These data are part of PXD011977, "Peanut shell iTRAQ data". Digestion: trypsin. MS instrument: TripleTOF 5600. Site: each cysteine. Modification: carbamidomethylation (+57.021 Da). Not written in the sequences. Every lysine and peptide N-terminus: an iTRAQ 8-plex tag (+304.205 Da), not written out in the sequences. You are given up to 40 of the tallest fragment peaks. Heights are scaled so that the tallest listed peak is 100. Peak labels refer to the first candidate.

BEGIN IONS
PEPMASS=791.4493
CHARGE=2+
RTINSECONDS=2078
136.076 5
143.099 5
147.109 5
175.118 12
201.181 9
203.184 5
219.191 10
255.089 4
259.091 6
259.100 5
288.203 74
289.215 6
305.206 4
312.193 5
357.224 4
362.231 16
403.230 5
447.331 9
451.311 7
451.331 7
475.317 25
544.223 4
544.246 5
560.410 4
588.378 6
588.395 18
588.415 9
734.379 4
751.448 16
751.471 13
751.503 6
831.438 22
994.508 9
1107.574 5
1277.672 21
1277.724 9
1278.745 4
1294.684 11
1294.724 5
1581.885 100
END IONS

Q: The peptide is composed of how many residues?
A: Length: 11 residues.

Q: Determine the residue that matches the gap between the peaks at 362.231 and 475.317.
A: Observed 113.086, residue mass 113.084, matched to leucine or isoleucine (L/I).

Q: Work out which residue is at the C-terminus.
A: R, arginine.

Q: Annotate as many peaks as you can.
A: 136.076: Imm-Y | 175.118: y1+ | 288.203: y2+ | 362.231: b1+ | 403.230: y3+ | 447.331: a2+ | 475.317: b2+ | 560.410: a3+ | 588.395: b3+ | 734.379: y6+ | 751.471: b4+ | 831.438: y7+ | 994.508: y8+ | 1107.574: y9+ | 1277.672: b9-NH3+ | 1294.684: b9+ | 1581.885: prec+

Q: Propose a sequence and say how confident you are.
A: GLIYPPFSN[Deamidated]IR (prob. 99%)

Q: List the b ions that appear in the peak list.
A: b1, b2, b3, b4 and b9.